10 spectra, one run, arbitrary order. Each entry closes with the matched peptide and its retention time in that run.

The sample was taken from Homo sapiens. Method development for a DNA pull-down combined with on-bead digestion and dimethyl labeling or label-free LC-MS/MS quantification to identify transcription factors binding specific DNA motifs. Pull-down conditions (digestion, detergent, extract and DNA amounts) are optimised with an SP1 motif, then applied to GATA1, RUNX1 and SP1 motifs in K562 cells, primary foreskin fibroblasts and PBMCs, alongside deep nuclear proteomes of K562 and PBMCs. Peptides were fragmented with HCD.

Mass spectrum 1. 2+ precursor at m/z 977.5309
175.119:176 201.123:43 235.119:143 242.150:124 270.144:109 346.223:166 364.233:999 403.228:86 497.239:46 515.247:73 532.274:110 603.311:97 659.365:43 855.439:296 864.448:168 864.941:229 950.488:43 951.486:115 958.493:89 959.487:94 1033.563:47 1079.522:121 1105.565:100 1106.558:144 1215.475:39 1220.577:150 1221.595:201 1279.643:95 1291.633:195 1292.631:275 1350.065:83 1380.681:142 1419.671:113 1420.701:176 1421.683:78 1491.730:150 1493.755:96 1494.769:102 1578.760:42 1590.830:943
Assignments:
175.119 y1
201.123 int(SI)
235.119 int(HP)
242.150 int(IQ)
346.223 b3-H2O
364.233 b3
659.365 y5
855.439 y14-H2O 2+
864.448 y14 2+
950.488 y7
1079.522 y8
1279.643 y10
1380.681 y11
1493.755 y12
1494.769 y12 M+1
1590.830 y13
Plausible peptides:
  LLHPITSIEYQWIQGR [99%]
Retention time: 198.0 min

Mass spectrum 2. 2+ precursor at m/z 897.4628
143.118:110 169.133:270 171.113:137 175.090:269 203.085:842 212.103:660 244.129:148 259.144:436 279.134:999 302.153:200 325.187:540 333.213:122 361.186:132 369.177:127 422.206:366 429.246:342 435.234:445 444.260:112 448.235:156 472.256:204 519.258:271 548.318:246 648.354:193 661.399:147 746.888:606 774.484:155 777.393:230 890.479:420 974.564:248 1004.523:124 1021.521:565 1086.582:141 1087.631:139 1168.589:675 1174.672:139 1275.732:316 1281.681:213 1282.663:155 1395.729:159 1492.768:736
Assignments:
143.118 int(AV-CO)
171.113 int(AV)
175.090 a2
203.085 b2
212.103 int(PN)
302.153 b3
325.187 int(PNL)
333.213 y3
448.235 y4
472.256 int(PNLF)
648.354 y6
746.888 y13 2+
777.393 y7
890.479 y8
1021.521 y9
1168.589 y10
1281.681 y11
1395.729 y12
1492.768 y13
Plausible peptides:
  MAVPNLFMLETVDSVK [99%]
Retention time: 231.4 min

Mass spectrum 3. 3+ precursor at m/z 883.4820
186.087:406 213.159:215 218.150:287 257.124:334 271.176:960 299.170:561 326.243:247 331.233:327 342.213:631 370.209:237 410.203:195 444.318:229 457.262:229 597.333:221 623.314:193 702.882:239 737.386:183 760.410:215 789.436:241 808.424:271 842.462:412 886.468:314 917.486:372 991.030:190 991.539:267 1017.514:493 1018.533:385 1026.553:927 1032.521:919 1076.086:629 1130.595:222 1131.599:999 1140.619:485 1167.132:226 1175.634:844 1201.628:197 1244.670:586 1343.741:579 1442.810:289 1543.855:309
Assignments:
186.087 b3
213.159 int(VL)
218.150 y2
271.176 a4
299.170 b4
331.233 y3
342.213 a5
370.209 b5
444.318 y4
597.333 b7
702.882 b16 2+
789.436 y7
917.486 y8
991.030 y19 2+
991.539 y19 2+ M+1
1026.553 y20 2+
1032.521 y9
1076.086 y21 2+
1131.599 y10
1175.634 y23 2+
1244.670 y11
1343.741 y12
1442.810 y13
1543.855 y14
Plausible peptides:
  GAGIAQVAAATGHTVVLVDQTEDILAK [99%]
Retention time: 226.1 min

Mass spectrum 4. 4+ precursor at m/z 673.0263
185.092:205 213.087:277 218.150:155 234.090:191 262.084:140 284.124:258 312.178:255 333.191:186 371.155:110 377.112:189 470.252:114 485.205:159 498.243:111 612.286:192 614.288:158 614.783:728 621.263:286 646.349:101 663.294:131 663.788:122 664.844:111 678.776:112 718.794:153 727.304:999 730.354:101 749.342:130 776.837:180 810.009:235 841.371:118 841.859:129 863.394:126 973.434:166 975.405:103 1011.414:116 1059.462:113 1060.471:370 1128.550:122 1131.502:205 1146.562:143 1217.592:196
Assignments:
185.092 int(PD-CO)
213.087 int(PD)
234.090 a2
262.084 b2
284.124 int(PDA)
312.178 y2
377.112 b3
485.205 y12 3+
498.243 y4
612.286 y5
621.263 y10 2+
678.776 y11 2+
718.794 y12-NH3 2+
727.304 y12 2+
749.342 y6
776.837 y13 2+
810.009 y20 3+
841.371 y14 2+
863.394 y7
Plausible peptides:
  C(cam)TDVDEC(cam)KEVPDAC(cam)FNHNGEHR [99%]
Retention time: 48.9 min

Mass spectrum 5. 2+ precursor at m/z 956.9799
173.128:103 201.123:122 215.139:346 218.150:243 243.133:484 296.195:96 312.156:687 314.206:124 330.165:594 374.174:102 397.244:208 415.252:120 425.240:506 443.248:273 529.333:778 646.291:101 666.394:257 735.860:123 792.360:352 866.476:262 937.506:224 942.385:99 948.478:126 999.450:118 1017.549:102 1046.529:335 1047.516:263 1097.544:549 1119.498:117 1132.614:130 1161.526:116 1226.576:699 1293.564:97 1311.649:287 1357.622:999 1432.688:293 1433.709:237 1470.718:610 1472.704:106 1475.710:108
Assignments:
201.123 y2-NH3
215.139 a2
218.150 y2
243.133 b2
312.156 b3-H2O
314.206 y3-NH3
330.165 b3
374.174 int(LME)
415.252 y4-NH3
425.240 b4-H2O
443.248 b4
529.333 y5
666.394 y6
735.860 y13 2+
866.476 y8
937.506 y9
948.478 prec-NH3 2+
1097.544 y10
1226.576 y11
1357.622 y12
1470.718 y13
Plausible peptides:
  LESILMEC(cam)AAEHPTIAK [99%]
Retention time: 136.4 min

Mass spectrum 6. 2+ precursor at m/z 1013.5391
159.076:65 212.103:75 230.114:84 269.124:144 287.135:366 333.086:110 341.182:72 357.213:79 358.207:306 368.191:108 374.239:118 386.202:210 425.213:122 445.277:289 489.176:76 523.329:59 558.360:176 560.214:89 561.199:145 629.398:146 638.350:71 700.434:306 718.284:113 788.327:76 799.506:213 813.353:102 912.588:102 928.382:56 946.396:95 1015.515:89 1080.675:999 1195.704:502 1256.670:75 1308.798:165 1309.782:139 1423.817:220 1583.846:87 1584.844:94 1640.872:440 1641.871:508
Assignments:
159.076 b2
212.103 b3-H2O
230.114 b3
269.124 b4-H2O
287.135 b4
333.086 int(GC(cam)D)
357.213 y3-NH3
358.207 a5
368.191 b5-H2O
374.239 y3
386.202 b5
425.213 b6-H2O
445.277 y4
558.360 y5
629.398 y6
700.434 y7
718.284 b8
799.506 y8
813.353 b9-H2O
912.588 y9
928.382 b10-H2O
946.396 b10
1080.675 y11
1195.704 y12
1308.798 y13
1423.817 y14
1583.846 y15
1584.844 y15 M+1
1640.872 y16
1641.871 y16 M+1
Plausible peptides:
  SAAGVGC(cam)DIDPALVAAIANLK [99%]
Retention time: 230.7 min

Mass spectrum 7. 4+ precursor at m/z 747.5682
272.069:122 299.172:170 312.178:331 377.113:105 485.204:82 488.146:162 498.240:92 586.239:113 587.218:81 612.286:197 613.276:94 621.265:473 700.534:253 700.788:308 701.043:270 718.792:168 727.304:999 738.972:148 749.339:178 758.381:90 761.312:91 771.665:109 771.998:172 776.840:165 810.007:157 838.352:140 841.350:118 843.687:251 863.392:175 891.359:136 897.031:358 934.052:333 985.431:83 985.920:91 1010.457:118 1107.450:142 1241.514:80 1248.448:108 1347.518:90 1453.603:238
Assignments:
299.172 b3
312.178 y2
377.113 int(C(cam)TD)
485.204 y12 3+
498.240 y4
612.286 y5
621.265 y10 2+
718.792 y12-NH3 2+
727.304 y12 2+
749.339 y6
771.665 y19 3+
771.998 y19 3+ M+1
776.840 y13 2+
810.007 y20 3+
841.350 y14 2+
843.687 y21 3+
863.392 y7
897.031 y22 3+
985.431 y16 2+
1010.457 y8
1107.450 y18 2+
1241.514 y10
1453.603 y12
Plausible peptides:
  GIQC(cam)TDVDEC(cam)KEVPDAC(cam)FNHNGEHR [99%]
Retention time: 70.5 min

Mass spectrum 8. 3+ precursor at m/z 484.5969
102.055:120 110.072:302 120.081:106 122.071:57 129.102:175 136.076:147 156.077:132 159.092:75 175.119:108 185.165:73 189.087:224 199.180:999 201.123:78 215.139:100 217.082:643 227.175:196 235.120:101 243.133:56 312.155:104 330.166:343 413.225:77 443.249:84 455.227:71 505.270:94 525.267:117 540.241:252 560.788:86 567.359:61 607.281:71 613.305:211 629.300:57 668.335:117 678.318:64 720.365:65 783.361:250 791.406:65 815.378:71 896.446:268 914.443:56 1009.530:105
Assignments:
102.055 immonium E
110.072 immonium H
189.087 int(SE-CO)
199.180 a2
201.123 int(IS)
215.139 int(EI-CO)
217.082 int(SE)
227.175 b2
235.120 int(PH)
243.133 int(EI)
312.155 int(ISE-H2O)
330.166 int(ISE)
443.249 b4
505.270 y9 2+
540.241 y5
560.788 y10-H2O 2+
613.305 y11 2+
668.335 y6
783.361 y7
896.446 y8
1009.530 y9
Plausible peptides:
  LISEILDKPHEAS [99%]
Retention time: 88.4 min

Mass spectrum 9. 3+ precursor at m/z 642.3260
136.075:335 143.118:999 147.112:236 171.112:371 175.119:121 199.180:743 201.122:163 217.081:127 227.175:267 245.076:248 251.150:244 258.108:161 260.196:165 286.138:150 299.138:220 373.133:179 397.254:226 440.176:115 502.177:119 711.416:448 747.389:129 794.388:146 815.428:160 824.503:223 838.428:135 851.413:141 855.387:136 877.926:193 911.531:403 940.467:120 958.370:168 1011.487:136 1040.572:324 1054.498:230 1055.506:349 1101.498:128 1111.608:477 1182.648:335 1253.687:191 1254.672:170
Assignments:
143.118 a2
147.112 y1
171.112 b2
201.122 int(SL)
217.081 int(ES)
245.076 int(DE)
251.150 int(LH)
258.108 int(EQ)
260.196 y2
286.138 b3
373.133 int(DEQ)
397.254 y3
502.177 int(DEQE)
711.416 y6
747.389 y14-NH3 2+
824.503 y7
877.926 y16 2+
911.531 y8
1040.572 y9
1111.608 y10
1182.648 y11
1253.687 y12
Plausible peptides:
  AVDEQEAAAESLSNLHLK [99%]
Retention time: 145.7 min

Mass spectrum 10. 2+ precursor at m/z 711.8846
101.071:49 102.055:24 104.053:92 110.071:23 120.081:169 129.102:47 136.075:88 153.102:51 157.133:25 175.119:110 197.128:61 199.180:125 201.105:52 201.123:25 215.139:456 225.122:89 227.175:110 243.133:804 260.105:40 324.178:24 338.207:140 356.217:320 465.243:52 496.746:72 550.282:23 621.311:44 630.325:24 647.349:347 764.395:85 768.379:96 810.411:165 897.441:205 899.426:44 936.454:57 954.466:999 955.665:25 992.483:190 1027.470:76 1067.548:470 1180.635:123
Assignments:
102.055 a1
120.081 immonium F
136.075 immonium Y
175.119 y1
199.180 int(LL-CO)
215.139 a2
225.122 b2-H2O
227.175 int(LL)
243.133 b2
338.207 b3-H2O
356.217 b3
630.325 y5-NH3
647.349 y5
810.411 y6
897.441 y7
936.454 y8-H2O
954.466 y8
1067.548 y9
1180.635 y10
Plausible peptides:
  ELLLGSYPEFVR [99%]
Likely interfering peptide: LNHNAAFMQIPMGLEGNFK [z=3] - y4 465.243, b6 621.311, y7 764.395, b7 768.379, y9 992.483, b9 1027.470
Retention time: 207.3 min